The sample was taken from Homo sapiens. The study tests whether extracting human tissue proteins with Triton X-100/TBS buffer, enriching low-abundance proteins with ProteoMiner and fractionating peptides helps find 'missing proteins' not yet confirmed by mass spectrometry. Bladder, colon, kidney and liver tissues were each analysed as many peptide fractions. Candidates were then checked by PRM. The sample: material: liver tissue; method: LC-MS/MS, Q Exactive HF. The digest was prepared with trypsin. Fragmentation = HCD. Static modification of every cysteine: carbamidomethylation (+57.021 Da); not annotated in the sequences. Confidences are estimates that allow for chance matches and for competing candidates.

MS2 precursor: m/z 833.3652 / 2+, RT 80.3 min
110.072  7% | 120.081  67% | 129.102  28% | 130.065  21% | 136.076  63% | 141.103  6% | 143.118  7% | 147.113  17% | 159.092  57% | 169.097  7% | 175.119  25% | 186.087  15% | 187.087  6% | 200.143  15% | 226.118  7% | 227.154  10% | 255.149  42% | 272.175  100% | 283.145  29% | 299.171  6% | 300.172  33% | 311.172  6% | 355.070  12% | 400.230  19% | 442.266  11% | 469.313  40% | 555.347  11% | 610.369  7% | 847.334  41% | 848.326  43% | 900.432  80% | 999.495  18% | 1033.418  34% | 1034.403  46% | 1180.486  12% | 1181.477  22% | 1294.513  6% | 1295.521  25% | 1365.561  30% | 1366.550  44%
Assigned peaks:
175.119: y1 +R
272.175: y2 +P
400.230: y3 +Q
847.334: y7
1033.418: y8 +W
1180.486: y9 +F
1295.521: y10 +N(deam)
1366.550: y11 +A
300.172: b2 +WL
255.149: y2-NH3
226.118: int. QP
120.081: Imm-F
159.092: Imm-W
Possible peptides:
#1 WLAN(deam)FWGCDDQPR - favoured, 75%
#2 WLANFWGCDDQ(deam)PR - outside chance, 10%
#3 none of these - outside chance, 15%
Protein's organism: Homo sapiens